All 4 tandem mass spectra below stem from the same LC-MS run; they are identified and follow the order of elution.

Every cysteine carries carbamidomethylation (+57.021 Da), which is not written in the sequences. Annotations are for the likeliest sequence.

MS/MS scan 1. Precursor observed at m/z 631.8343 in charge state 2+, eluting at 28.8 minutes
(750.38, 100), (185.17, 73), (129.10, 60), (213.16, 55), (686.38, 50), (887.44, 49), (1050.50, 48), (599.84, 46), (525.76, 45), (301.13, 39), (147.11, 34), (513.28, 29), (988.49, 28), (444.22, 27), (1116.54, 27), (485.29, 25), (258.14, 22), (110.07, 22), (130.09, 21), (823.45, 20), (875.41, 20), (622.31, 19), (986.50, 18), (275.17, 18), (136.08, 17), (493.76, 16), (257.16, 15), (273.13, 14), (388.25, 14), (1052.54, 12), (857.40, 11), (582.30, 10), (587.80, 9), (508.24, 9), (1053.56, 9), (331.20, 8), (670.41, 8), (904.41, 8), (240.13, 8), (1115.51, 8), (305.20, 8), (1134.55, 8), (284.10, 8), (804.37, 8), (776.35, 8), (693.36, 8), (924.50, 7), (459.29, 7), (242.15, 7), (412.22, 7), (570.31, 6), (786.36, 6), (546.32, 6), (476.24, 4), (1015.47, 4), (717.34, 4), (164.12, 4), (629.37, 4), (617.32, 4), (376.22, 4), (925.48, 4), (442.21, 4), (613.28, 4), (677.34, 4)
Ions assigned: y1 +K = 147.11, y2 +Q = 275.17, y3 +L = 388.25, y4 +A = 459.29, y5 +S = 546.32, y6 +M[Oxidation] = 693.36, y7 +G = 750.38, y8 +H = 887.44, y8^2 = 444.22, y9 +Y = 1050.50, y9^2 = 525.76, y10^2 +I = 582.30, b2 +VI = 213.16, b3 +Y = 376.22, b4 +H = 513.28, b5 +G = 570.31, b6 +M[Oxidation] = 717.34, b7 +S = 804.37, b8 +A = 875.41, b9 +L = 988.49, b10 +Q = 1116.54, y1-H2O = 129.10, y1-NH3 = 130.09, y2-H2O = 257.16, y2-NH3 = 258.14, y7-CH4SO = 686.38, y8-CH4SO = 823.45, y8-CH4SO^2 = 412.22, y9-CH4SO = 986.50, y9-CH4SO^2 = 493.76, b7-H2O = 786.36, b8-H2O = 857.40, b9-CH4SO = 924.50, a2 = 185.17, a4 = 485.29, parent-CH4SO^2 = 599.84, int LQ = 242.15, int YH-CO = 273.13, int YH = 301.13, imm. H = 110.07, imm. Y = 136.08
Peptide candidates:
- VIYHGM[Oxidation]SALQK 0.99
Theoretical neutral mass: 1261.6489 Da
Share of listed intensity explained: 86%
Protein match: Chromodomain-helicase-DNA-binding protein 1-like (CHD1L, Q86WJ1)
Neutral mass: 1261.654 Da

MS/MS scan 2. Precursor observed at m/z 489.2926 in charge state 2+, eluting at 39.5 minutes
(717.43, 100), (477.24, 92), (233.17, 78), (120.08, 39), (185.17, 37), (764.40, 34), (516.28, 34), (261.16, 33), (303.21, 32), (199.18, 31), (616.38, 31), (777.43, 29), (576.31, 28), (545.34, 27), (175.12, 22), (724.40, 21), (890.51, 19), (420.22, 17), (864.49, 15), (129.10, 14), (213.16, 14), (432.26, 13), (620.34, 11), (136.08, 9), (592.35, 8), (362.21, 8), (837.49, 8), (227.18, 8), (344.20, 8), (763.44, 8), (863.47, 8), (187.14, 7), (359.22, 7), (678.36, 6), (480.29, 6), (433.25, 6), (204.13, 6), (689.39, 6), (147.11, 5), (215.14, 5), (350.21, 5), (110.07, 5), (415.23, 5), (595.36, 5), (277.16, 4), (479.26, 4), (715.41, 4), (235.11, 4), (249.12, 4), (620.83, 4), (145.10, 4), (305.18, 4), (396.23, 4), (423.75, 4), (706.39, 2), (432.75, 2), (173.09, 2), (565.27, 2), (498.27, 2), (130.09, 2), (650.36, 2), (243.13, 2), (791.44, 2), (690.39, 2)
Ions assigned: y1 +R = 175.12, y2 +K = 303.21, y3 +E = 432.26, y4 +L = 545.34, y5 +A = 616.38, y6 +T = 717.43, y6^2 = 359.22, y7 +F = 864.49, y7^2 = 432.75, b2 +LF = 261.16, b3 +T = 362.21, y6-H2O^2 = 350.21, y7-H2O^2 = 423.75, b3-H2O = 344.20, b4-H2O = 415.23, a2 = 233.17, parent-H2O^2 = 480.29, int TA-CO = 145.10, int TA = 173.09, int LE-CO = 215.14, int LE = 243.13, int FT = 249.12, imm. F = 120.08
Peptide candidates:
- LFTALEKR 0.99
Theoretical neutral mass: 976.5706 Da
Share of listed intensity explained: 46%
Protein match: Chromodomain-helicase-DNA-binding protein 1-like (CHD1L, Q86WJ1)
Neutral mass: 976.571 Da

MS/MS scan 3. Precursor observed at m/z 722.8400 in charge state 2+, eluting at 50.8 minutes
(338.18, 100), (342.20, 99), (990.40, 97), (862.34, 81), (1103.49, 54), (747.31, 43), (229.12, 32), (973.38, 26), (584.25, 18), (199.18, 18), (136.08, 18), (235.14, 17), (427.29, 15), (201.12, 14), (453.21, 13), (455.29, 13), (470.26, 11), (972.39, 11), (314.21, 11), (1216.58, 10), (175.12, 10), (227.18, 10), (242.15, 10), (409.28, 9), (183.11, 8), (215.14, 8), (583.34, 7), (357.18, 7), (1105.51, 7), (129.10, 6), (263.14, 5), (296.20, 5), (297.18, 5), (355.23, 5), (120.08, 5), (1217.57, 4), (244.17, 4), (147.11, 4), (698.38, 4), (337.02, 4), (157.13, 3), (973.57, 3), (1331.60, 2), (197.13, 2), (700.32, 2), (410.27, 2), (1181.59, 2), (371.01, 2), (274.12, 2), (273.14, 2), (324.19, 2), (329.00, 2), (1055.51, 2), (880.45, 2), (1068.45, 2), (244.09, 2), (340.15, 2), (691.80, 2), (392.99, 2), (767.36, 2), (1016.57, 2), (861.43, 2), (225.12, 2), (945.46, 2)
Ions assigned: y1 +R = 175.12, y2 +Y = 338.18, y3 +D = 453.21, y4 +M = 584.25, y5 +Y = 747.31, y6 +D = 862.34, y7 +Q = 990.40, y8 +L = 1103.49, y9 +I = 1216.58, y10 +D = 1331.60, b2 +LD = 229.12, b3 +I = 342.20, b4 +L = 455.29, b5 +Q = 583.34, b6 +D = 698.38, b7 +Y = 861.43, y7-H2O = 972.39, y7-NH3 = 973.38, b3-H2O = 324.19, a2 = 201.12, a3 = 314.21, a4 = 427.29, int IL-CO = 199.18, int IL = 227.18, int LQ = 242.15, int QD = 244.09, int ILQ = 355.23, int LQD = 357.18, int DILQ = 470.26, imm. Y = 136.08
Peptide candidates:
- LDILQDYMDYR 0.90
Theoretical neutral mass: 1443.6704 Da
Share of listed intensity explained: 85%
Protein match: Chromodomain-helicase-DNA-binding protein 1-like (CHD1L, Q86WJ1)
Neutral mass: 1443.665 Da

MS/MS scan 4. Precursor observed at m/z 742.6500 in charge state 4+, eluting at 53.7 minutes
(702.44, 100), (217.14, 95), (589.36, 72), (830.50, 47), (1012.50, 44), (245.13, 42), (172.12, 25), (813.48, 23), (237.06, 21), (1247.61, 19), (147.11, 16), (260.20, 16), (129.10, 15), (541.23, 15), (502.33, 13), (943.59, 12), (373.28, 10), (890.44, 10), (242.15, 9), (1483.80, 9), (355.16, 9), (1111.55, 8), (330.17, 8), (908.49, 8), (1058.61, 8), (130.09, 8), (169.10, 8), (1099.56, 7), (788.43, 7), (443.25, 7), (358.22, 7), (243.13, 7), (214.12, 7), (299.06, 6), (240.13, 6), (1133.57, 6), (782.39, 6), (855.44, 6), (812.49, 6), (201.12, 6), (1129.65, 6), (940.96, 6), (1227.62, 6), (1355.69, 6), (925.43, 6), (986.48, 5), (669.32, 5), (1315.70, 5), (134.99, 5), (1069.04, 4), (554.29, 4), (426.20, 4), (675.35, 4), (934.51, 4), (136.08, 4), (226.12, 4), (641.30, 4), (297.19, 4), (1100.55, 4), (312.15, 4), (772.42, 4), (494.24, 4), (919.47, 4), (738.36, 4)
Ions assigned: y1 +K = 147.11, y2 +L = 260.20, y3 +I = 373.28, y4 +E = 502.33, y5 +S = 589.36, y6 +L = 702.44, y7 +Q = 830.50, y8 +L = 943.59, y9 +D = 1058.61, y10 +A = 1129.65, y12 +AD = 1315.70, y18^2 = 934.51, b2 +MI = 245.13, b3 +I = 358.22, b7 = 738.36, b9 +FT = 986.48, b10 +L = 1099.56, b12 +GA = 1227.62, b13 +Q = 1355.69, b18^2 = 919.47, b20^2 +AD = 1012.50, b21^2 +L = 1069.04, y1-H2O = 129.10, y1-NH3 = 130.09, y7-H2O = 812.49, y7-NH3 = 813.48, a2 = 217.14, parent^2 = 1483.80, int PA = 169.10, int LS = 201.12, int PAA = 240.13, int LQ = 242.15, int IE = 243.13, int KPA = 297.19, int LSE = 330.17, int PAAD = 355.16, int PAADA = 426.20, int LSEI = 443.25, int PAADAD = 541.23
Peptide candidates:
- MIIEGGHFTLGAQKPAADADLQLSEILK with an M+1 precursor 0.90
Theoretical neutral mass: 2965.5583 Da
Share of listed intensity explained: 78%
Protein match: Chromodomain-helicase-DNA-binding protein 1-like (CHD1L, Q86WJ1)
Neutral mass: 2966.571 Da (M+1 peak)

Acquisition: Material from Homo sapiens was analysed. Fragmentation = HCD.